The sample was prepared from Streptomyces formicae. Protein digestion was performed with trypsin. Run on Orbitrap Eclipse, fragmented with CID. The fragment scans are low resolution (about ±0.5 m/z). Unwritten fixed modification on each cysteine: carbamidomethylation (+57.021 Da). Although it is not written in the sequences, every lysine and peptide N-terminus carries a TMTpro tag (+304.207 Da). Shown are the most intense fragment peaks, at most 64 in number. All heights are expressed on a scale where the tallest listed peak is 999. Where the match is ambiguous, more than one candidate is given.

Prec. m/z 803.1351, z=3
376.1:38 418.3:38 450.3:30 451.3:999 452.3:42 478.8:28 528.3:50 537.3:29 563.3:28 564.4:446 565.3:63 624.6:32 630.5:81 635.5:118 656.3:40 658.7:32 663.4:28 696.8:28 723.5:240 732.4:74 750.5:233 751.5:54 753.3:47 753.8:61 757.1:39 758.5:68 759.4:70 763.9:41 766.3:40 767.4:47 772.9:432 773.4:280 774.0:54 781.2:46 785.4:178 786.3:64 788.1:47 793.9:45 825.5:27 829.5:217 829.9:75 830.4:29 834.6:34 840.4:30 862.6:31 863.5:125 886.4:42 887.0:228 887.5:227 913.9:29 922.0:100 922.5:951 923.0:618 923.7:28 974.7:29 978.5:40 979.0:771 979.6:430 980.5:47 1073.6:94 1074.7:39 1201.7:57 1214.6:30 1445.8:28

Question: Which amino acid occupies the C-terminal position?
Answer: Lysine, i.e. K.

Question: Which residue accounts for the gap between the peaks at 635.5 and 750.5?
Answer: That is a gap of 115.0, so it matches aspartate (D) (residue mass 115.0).

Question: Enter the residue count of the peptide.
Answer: Residue count: 16.

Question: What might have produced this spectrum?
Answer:
* LLVQESVQDEVLDALK | 0.99

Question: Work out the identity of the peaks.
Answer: 451.3 -> y1 +K, 564.4 -> y2 +L, 635.5 -> y3 +A, 750.5 -> y4 +D, 863.5 -> y5 +L, 825.5 -> y12^2, 418.3 -> b1 +L, 630.5 -> b3 +LV, 758.5 -> b4 +Q, 887.5 -> b5 +E, 974.7 -> b6 +S, 1073.6 -> b7 +V, 1201.7 -> b8 +Q, 1445.8 -> b10 +DE, 723.5 -> b10^2, 772.9 -> b11^2 +V, 829.5 -> b12^2 +L, 887.0 -> b13^2 +D, 922.5 -> b14^2 +A, 979.0 -> b15^2 +L, 732.4 -> y4-18, 763.9 -> b11-18^2, 452.3 -> y1 M+1, 565.3 -> y2 M+1, 751.5 -> y4 M+1

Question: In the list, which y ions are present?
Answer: y1, y2, y3, y4, y5 and y12.

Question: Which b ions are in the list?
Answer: b1, b3, b4, b5, b6, b7, b8, b10, b11, b12, b13, b14 and b15.

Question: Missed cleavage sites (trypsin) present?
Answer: No missed sites.

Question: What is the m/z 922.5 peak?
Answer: The ion observed at m/z 922.5 is b14^2. It represents the first 14 residues (LLVQESVQDEVLDA), charge 2+.